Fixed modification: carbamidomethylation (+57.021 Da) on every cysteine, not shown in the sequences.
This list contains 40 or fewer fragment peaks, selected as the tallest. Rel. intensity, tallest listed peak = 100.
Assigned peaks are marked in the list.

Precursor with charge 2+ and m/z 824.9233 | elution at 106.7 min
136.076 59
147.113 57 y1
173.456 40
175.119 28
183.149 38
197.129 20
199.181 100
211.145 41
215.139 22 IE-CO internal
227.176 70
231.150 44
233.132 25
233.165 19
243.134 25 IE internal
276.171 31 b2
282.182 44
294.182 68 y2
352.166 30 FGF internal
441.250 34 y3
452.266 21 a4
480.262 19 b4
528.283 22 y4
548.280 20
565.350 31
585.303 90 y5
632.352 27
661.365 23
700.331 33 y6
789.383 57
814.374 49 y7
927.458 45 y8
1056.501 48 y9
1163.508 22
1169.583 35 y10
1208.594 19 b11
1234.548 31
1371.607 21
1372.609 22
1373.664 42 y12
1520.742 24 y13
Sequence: KFGFIELNDGSFFK - 99%
Modified residues: none
Calculated mass: 1647.8297 Da
Precursor mass error: +1.4 ppm
Backbone bonds with an ion: 12 of 13
Protein: Asparagine--tRNA ligase (asnS, Q8RH70)
Species: Fusobacterium nucleatum
Measured neutral mass: 1647.832 Da
Order not fixed by the main ion series: G3-F4

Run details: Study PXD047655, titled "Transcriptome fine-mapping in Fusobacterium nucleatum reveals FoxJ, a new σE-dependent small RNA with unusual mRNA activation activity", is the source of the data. Sample source (organism): Fusobacterium nucleatum subsp. nucleatum ATCC 23726. Experimental condition: strain: ATCC 23726; material: cells; genome: NZ_CP028109.1. The enzyme used for digestion was trypsin. Spectra were recorded on Orbitrap Fusion using HCD fragmentation.